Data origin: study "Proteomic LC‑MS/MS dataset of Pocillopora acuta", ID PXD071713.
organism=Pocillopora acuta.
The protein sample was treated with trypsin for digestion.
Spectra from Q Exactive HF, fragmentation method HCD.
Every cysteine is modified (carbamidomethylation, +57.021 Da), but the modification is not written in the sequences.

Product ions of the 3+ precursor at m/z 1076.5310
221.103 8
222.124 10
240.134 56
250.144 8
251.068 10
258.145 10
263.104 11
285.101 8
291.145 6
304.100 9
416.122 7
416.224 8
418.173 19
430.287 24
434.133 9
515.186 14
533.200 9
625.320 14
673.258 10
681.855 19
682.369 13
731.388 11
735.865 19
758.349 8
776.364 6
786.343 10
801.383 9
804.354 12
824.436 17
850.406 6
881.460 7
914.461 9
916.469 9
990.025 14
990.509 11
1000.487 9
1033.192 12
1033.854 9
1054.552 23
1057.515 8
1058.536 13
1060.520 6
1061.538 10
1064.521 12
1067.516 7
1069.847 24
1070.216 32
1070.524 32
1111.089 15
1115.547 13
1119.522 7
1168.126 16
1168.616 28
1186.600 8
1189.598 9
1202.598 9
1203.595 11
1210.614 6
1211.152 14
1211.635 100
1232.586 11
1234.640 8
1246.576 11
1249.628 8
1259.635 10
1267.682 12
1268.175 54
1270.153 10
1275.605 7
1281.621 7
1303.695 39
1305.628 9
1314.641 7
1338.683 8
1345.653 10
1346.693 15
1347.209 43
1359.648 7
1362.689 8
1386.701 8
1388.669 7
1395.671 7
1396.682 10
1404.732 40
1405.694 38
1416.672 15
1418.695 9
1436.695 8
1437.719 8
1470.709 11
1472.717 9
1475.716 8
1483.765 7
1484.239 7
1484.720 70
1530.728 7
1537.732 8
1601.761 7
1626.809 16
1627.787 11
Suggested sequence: M(+15.99)HAAYVRPGGVSLDMPIGLMDDIYDFISK
Match confidence: strong
Modifications: oxidation on M1
Chemical formula: C144H223N35O43S3
Matched intensity: 13%
Cleavages seen: 10 of 28
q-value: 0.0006
From protein: Complex I-49kD (PMEA_00008405, A0AAU9WN29)
Neutral mass: 3226.571 Da
Residues the ladder does not order: M1-H2, A4-V6, R7-D14, P16-I17, D22-K29
Assignments: 221.103 is b2-CH4SO, 285.101 is b2, 735.865 is b14 2+, 801.383 is b15 2+, 1000.487 is y8, 1070.524 is p-H2O 3+, 1115.547 is y9, 1246.576 is y10, 1270.153 is y23 2+, 1338.683 is b13-NH3, 1359.648 is y11, 1416.672 is y12, 1436.695 is y26 2+, 1470.709 is b14, 1601.761 is b15, 1626.809 is y14
Looks chimeric with: EKCDSAISNLEFAIWVLGNFGTVEDVRR/3 at m/z 1075.87, with 258.145 is b2, 418.173 is b3, 430.287 is y3, 533.200 is b4, 804.354 is b7, 1249.628 is y11